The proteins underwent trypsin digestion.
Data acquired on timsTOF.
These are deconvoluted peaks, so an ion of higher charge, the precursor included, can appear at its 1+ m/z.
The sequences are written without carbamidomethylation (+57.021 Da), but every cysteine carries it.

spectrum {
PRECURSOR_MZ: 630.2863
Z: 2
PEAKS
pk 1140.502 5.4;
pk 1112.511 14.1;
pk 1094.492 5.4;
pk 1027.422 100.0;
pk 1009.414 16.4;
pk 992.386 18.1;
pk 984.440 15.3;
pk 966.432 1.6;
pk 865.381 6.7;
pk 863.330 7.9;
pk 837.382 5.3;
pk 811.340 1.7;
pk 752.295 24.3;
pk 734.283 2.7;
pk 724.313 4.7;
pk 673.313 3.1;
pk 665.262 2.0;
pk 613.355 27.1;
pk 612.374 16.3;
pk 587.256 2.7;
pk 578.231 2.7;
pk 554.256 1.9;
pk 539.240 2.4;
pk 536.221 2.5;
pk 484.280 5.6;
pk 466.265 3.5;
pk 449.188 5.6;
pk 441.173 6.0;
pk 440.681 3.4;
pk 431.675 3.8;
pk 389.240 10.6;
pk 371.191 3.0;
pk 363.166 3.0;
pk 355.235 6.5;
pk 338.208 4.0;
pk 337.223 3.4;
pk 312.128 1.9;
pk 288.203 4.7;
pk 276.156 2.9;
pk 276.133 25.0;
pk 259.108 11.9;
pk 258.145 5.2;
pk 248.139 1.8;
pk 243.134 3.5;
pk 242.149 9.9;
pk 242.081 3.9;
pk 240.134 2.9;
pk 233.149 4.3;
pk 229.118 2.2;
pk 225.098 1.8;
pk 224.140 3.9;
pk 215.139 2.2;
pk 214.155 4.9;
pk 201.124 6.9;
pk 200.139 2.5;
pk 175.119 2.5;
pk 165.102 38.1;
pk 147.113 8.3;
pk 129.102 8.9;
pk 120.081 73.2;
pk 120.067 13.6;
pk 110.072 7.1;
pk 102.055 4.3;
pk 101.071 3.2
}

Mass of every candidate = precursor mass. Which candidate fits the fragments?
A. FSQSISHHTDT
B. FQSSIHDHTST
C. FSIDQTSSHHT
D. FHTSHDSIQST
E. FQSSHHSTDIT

It is E, FQSSHHSTDIT. Count of matched b and y ions: 4 for A, 6 for B, 3 for C, 3 for D and 12 for E.

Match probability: 99%
Labelled peaks: 1027.42 [b9], 120.08 [imm(F)], 276.13 [b2], 1009.41 [b9-H2O], 984.44 [y9], 1112.51 [y10], 120.07 [y1], 259.11 [b2-NH3], 110.07 [imm(H)], 201.12 [int(DI-CO)], 441.17 [int(HSTD)], 449.19 [int(SSHH)], 1094.49 [y10-H2O], 1140.50 [b10], 724.31 [b6], 233.15 [y2], 102.06 [y1-H2O], 101.07 [imm(Q)], 673.31 [y6], 363.17 [b3], 587.26 [b5], 229.12 [int(DI)], 215.14 [y2-H2O], 312.13 [int(SSH)], 248.14 [a2], 225.10 [int(SH)], 811.34 [b7], 966.43 [y9-H2O]